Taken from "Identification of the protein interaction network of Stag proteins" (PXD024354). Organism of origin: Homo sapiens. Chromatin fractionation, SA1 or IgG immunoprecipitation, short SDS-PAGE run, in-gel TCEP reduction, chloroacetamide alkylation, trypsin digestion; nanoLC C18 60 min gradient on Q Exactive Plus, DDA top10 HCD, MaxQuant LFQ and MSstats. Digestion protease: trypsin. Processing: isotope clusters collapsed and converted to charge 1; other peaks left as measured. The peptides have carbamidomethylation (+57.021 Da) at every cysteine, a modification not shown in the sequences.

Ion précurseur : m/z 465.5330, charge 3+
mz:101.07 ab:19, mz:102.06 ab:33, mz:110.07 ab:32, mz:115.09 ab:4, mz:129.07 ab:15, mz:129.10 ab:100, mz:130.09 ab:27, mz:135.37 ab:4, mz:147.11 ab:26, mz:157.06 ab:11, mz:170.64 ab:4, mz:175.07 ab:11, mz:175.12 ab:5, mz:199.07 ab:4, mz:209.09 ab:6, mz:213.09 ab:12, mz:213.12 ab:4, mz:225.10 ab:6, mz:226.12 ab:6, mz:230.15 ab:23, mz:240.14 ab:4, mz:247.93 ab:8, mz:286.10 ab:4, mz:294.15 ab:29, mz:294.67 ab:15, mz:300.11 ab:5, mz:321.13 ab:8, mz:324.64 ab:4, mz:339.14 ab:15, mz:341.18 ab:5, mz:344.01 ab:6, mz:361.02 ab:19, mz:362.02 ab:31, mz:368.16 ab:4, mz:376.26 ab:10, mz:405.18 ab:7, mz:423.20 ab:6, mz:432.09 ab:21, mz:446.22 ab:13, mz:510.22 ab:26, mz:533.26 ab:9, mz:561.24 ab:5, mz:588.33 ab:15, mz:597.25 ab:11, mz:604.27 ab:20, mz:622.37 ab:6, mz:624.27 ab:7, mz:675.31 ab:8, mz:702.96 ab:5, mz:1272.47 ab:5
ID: NSHLDGSSSSEM[+15.9949]K (99%)
Modified residues: oxidation on M12
Chemical formula: C53H87N17O25S
Theoretical neutral mass: 1393.5780 Da
Intensity explained: 55%
Backbone bonds with an ion: 7 of 12
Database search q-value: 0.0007
Protein: Histone-lysine N-methyltransferase 2A (KMT2A, Q03164)
Location: 2277-2289
Order not shown by the fragments: N1-H3, L4-G6
Matched peaks: 102.06 E immonium, 110.07 H immonium, 129.10 y(1)-H2O, 130.09 y(1)-NH3, 147.11 y(1), 230.15 y(2)-CH4SO, 294.15 y(2), 321.13 b(3)-H2O, 339.14 b(3), 405.18 y(3)-H2O, 423.20 y(3), 446.22 y(4)-CH4SO, 510.22 y(4), 533.26 y(5)-CH4SO, 597.25 y(5), 624.27 b(6)